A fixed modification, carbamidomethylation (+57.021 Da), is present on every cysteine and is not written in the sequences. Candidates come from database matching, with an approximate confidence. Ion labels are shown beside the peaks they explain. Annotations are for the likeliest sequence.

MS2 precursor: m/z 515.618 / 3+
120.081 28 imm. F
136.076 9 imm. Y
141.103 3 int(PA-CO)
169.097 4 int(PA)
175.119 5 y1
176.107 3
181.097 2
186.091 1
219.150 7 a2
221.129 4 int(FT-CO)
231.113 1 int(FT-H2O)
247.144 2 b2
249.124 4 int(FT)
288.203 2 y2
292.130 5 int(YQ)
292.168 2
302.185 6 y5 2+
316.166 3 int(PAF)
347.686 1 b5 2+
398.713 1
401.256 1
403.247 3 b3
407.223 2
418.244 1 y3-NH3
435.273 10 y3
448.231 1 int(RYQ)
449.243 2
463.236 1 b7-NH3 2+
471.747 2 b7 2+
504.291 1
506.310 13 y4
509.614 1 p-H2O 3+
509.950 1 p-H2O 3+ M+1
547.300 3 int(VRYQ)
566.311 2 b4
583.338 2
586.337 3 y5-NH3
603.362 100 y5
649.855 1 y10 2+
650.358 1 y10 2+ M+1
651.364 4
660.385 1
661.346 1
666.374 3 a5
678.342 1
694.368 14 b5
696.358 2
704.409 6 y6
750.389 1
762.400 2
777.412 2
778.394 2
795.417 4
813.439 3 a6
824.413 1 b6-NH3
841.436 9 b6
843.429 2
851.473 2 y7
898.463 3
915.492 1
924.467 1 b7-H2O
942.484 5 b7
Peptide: FVRYQFTPAFLR - 99%
Share of listed intensity explained: 86%
Cleavages seen: 10 of 11
Observed mass: 1543.832 Da

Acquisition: In terms of species, the sample is from Homo sapiens. For digestion, trypsin was used. The data were collected using HCD fragmentation.